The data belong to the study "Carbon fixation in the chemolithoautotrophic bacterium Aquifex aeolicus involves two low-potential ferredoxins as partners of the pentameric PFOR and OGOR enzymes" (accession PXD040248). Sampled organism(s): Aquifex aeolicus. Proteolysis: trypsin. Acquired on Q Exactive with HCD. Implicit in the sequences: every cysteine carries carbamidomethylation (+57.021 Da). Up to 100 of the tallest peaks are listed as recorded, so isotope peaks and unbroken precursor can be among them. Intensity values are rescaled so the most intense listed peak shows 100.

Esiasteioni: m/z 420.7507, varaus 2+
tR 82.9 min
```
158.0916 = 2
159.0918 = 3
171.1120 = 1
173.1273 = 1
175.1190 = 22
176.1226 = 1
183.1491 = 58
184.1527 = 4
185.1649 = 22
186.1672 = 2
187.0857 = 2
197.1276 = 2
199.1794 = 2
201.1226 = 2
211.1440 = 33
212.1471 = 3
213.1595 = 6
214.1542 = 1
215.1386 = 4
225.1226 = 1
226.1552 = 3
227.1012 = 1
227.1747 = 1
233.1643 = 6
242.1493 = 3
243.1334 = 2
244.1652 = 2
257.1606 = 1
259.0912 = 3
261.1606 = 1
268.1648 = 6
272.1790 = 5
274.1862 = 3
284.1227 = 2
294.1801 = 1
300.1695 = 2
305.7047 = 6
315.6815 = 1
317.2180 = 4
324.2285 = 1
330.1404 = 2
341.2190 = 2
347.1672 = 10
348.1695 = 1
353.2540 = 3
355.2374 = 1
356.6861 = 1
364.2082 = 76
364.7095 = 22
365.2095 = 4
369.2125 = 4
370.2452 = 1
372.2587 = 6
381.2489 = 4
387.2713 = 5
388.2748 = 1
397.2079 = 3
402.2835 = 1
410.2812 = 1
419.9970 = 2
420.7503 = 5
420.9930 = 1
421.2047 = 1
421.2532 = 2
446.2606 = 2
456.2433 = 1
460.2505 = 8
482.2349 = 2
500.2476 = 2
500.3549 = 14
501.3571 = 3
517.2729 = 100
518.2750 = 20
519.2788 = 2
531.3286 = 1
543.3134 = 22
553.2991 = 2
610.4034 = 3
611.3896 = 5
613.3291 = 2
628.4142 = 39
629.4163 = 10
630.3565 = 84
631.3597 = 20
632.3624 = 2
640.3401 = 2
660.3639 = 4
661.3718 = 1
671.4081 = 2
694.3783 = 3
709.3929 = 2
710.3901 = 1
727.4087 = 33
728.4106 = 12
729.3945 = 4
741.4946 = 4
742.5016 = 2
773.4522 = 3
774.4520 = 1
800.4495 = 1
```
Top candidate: LPLGLGDR (99%)
PTMs: none
Molecular formula: C37H65N11O11
Monoisotopic mass: 839.4865 Da
Precursor mass error: +0.4 ppm
Backbone bonds with an ion: 6 of 7
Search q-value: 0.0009
From protein: 3-dehydroquinate synthase homolog (aq_1922, O67751)
Cleavage: one end was not made by the enzyme
Order not shown by the fragments: G6-D7
Peak labels:
y1-NH3	158.0916
internal LG	171.1120
y1	175.1190
y1 iso1	176.1226
a2	183.1491
a2 iso1	184.1527
b2	211.1440
b2 iso1	212.1471
internal PLG	268.1648
y6++	315.6815
b3	324.2285
y3-NH3	330.1404
internal LGLG	341.2190
y3	347.1672
y3 iso1	348.1695
a4	353.2540
y7++	364.2082
y7++ iso1	364.7095
y7++ iso2	365.2095
b4	381.2489
precursor++	420.7503
precursor++ iso1	421.2532
y4	460.2505
y5-NH3	500.2476
y5	517.2729
y5 iso1	518.2750
y5 iso2	519.2788
internal PLGLGD	553.2991
y6-NH3	613.3291
y6	630.3565
y6 iso1	631.3597
y6 iso2	632.3624
y7-H2O	709.3929
y7-H2O iso1	710.3901
y7	727.4087
y7 iso1	728.4106